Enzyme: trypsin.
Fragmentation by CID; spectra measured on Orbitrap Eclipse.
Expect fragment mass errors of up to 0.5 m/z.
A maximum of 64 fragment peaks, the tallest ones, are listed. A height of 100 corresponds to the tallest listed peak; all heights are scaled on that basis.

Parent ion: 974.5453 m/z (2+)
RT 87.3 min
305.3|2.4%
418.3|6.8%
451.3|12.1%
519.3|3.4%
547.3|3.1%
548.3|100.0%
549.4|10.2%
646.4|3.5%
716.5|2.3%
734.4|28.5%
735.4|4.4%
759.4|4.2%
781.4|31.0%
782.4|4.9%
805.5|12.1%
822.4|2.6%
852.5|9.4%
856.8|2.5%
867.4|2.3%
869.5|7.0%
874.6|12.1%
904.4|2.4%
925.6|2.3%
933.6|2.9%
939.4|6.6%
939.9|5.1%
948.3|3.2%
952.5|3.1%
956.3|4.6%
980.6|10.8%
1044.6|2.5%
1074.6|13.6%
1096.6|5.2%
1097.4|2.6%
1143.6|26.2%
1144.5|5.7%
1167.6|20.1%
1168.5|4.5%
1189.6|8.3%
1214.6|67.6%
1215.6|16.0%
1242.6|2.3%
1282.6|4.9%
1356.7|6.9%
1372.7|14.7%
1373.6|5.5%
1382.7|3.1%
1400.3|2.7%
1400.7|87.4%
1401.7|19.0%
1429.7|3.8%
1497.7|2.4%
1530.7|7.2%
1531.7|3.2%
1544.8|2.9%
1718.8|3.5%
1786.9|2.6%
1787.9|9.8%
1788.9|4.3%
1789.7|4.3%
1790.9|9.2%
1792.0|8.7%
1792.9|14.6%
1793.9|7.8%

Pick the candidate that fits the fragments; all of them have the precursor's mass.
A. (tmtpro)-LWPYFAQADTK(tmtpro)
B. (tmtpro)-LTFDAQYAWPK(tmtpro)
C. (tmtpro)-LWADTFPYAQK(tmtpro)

B
The b and y ion matches total 4 for A, 18 for B and 4 for C.

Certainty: 0.99
Peaks accounted for:
- y1, 451.3
- y2, 548.3
- y3, 734.4
- y4, 805.5
- y6, 1096.6
- y7, 1167.6
- y8, 1282.6
- y9, 1429.7
- y10, 1530.7
- b1, 418.3
- b2, 519.3
- b4, 781.4
- b5, 852.5
- b6, 980.6
- b7, 1143.6
- b8, 1214.6
- b9, 1400.7
- b10, 1497.7
- y3-18, 716.5
- b9-18, 1382.7
- a6, 952.5
- a9, 1372.7
- y2 M+1, 549.4
- y3 M+1, 735.4
- b4 M+1, 782.4
- y6 M+1, 1097.4
- b7 M+1, 1144.5
- y7 M+1, 1168.5
- b8 M+1, 1215.6
- b9 M+1, 1401.7
- y10 M+1, 1531.7